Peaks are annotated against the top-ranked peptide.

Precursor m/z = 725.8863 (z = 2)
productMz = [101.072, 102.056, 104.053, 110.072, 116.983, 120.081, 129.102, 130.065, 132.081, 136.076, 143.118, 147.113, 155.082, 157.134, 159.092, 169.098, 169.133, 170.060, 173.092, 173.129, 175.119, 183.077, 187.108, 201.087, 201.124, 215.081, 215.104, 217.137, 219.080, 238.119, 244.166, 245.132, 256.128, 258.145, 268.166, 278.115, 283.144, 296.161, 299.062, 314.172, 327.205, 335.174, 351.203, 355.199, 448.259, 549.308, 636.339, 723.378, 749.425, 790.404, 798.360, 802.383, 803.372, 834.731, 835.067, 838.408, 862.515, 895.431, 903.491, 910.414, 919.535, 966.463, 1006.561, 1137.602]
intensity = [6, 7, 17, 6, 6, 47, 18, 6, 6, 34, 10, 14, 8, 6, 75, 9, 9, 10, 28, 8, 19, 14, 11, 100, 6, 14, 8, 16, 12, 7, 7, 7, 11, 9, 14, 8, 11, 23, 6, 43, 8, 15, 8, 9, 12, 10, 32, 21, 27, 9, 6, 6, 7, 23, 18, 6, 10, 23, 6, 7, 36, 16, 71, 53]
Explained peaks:
ion	m/z
y(1) +K	147.113
y(3) +GM	335.174
y(4) +L	448.259
y(5) +T	549.308
y(6) +S	636.339
y(7) +L	749.425
y(8) +L	862.515
y(9) +G	919.535
y(10) +S	1006.561
y(11) +M	1137.602
b(2) +EA	201.087
b(3) +I	314.172
y(1)-H2O	129.102
b(2)-H2O	183.077
b(3)-H2O	296.161
a(1)	102.056
a(2)	173.092
internal-LS-CO	173.129
internal-LS	201.124
internal-IM-CO	217.137
internal-MS	219.080
internal-IM	245.132
internal-SGL	258.145
imm M	104.053
Best candidate: EAIMSGLLSTLGMK 99%
Mods: none
Calculated monoisotopic mass: 1449.7571 Da
Precursor mass error: +0.6 ppm
Bonds covered: 11 of 13
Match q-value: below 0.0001
Source protein: Rab GDP dissociation inhibitor (GDIC1, D8LRP8)
Position in protein: 45-58
Organism: Ectocarpus siliculosus
Observed mass: 1449.758 Da
Residues the ladder does not order: E1-A2, G12-M13

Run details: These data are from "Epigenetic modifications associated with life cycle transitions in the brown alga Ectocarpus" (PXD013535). The sample under study is from Ectocarpus siliculosus. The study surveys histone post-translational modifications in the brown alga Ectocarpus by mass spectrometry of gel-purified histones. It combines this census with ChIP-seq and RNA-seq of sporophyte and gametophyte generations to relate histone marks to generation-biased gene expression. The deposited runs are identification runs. Sample details: strain: Ec32; material: histones from isolated nuclei; extract: acid-extracted histones, SDS-PAGE gel band, protease digest. The sample was digested using trypsin. Spectra were acquired by HCD fragmentation; the instrument was Q Exactive HF-X.